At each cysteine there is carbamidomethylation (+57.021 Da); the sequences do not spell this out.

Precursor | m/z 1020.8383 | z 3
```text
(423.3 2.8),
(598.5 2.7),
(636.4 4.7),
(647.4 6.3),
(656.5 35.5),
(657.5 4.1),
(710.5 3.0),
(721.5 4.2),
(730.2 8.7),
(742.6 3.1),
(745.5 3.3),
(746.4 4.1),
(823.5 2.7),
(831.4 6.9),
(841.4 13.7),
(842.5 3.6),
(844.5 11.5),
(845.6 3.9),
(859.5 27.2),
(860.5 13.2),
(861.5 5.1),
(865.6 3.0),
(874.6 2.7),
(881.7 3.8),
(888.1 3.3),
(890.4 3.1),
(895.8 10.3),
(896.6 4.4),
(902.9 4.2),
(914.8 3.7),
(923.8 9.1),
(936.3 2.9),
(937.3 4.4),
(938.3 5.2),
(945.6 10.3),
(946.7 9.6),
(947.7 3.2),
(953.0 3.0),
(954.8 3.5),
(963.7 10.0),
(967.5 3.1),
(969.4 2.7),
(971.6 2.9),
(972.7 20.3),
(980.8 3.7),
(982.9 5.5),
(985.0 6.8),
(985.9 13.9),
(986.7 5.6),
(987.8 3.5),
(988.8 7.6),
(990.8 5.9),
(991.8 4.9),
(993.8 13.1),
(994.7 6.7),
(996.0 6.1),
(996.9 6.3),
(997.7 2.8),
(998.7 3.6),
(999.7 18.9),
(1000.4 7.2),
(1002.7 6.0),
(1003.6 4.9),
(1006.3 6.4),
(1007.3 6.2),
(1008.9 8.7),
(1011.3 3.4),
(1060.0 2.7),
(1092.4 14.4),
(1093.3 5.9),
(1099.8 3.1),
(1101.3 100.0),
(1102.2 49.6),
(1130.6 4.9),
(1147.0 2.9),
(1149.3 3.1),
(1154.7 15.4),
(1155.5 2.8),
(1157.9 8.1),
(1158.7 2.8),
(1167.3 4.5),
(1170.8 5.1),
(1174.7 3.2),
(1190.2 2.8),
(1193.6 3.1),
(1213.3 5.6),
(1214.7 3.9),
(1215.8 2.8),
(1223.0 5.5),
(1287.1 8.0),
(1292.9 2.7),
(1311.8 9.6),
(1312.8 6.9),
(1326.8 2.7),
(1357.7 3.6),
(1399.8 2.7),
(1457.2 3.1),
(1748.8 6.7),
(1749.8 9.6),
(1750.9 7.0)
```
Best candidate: DSATLEEIPLTQTSDFPPTATPASAQTAAK as its M+1 isotope (likely, 70%) or DSATLEEIPLTQTSDFPPTATPASAQ[+0.9840]TAAK (unlikely, 10%)
Neutral mass: 3059.493 Da (M+1 peak)
Peak annotations, taking the likeliest candidate: 656.5 (y14++) | 730.2 (y15++) | 746.4 (b7) | 841.4 (b8-H2O) | 842.5 (b8-H2O isotope) | 844.5 (y9) | 845.6 (y9 isotope) | 859.5 (b8) | 860.5 (b8 isotope) | 881.7 (y18++) | 923.8 (b17++) | 945.6 (y10) | 998.7 (y11-H2O) | 999.7 (y11-NH3) | 1092.4 (y22-H2O++) | 1101.3 (y22++) | 1157.9 (y23++) | 1170.8 (b11) | 1214.7 (y13) | 1215.8 (y13 isotope) | 1287.1 (y25++) | 1311.8 (y14) | 1312.8 (y14 isotope) | 1399.8 (b13) | 1748.8 (b16)

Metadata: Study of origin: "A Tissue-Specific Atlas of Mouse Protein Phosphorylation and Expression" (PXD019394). The sample is from Mus musculus. Experimental condition: run type: fraction series; material: brain; extract: whole proteome, in-gel tryptic digest; fraction: 3. Protein digestion was performed with trypsin. Instrument and fragmentation method: LTQ Orbitrap, CID. Fragment masses are of low resolution, good to about 0.5 m/z.